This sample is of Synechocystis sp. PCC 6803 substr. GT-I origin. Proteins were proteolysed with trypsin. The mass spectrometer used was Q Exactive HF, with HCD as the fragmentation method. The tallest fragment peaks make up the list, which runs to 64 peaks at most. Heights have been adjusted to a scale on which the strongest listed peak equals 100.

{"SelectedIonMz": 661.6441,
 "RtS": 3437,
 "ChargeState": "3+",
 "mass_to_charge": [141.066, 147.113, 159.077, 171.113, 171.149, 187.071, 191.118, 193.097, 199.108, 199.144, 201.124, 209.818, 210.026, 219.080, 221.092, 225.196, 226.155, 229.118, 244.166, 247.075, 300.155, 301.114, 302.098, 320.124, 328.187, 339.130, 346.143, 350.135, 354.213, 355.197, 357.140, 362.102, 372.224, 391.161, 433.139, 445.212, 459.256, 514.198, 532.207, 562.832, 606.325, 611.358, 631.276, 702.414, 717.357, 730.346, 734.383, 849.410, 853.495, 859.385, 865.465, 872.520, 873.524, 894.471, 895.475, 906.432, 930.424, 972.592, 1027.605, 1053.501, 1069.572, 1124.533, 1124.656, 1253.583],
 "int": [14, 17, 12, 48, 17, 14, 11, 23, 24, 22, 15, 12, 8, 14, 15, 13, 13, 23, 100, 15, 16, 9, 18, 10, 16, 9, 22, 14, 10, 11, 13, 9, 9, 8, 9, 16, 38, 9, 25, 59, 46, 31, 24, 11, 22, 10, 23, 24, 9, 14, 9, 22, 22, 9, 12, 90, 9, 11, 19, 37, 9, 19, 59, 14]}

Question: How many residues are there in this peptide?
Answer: Peptide length = 18 residues.

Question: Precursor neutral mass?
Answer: Take the m/z, subtract 1.00728, multiply what remains by 3, and you get 1981.910 Da.

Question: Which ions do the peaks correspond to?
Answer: y1 +K = 147.11, y2 +P = 244.17, y3 +Q = 372.22, y4 +S = 459.26, y5 +F = 606.33, y6 +Q = 734.38, y7 +D = 849.41, y8 +G = 906.43, y9 +F = 1053.50, y10 +A = 1124.53, y11 +E = 1253.58, b2 +AD = 187.07, b3 +N[+0.9840] = 302.10, b4 +M = 433.14, b5 +V = 532.21, b6 +V = 631.28, b7 +V = 730.35, b8 +E = 859.39, b9 +A = 930.42, y2-18 = 226.16, y3-18 = 354.21, y3-17 = 355.20, y6-17 = 717.36, b5-18 = 514.20, a2 = 159.08, VV-28 internal = 171.15, VV internal = 199.14, VE-28 internal = 201.12, N[+0.9840]M-28 internal = 219.08, VE internal = 229.12, N[+0.9840]M internal = 247.08, VEA internal = 300.16, GDQ internal = 301.11, FGD internal = 320.12, VVE internal = 328.19, N[+0.9840]MV internal = 346.14, DN[+0.9840]M internal = 362.10, DQF internal = 391.16, N[+0.9840]MVV internal = 445.21

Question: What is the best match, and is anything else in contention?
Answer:
- ADN[+0.9840]MVVVEAFGDQFSQPK (very strong, 98%)

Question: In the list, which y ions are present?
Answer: y1, y2, y3, y4, y5, y6, y7, y8, y9, y10 and y11.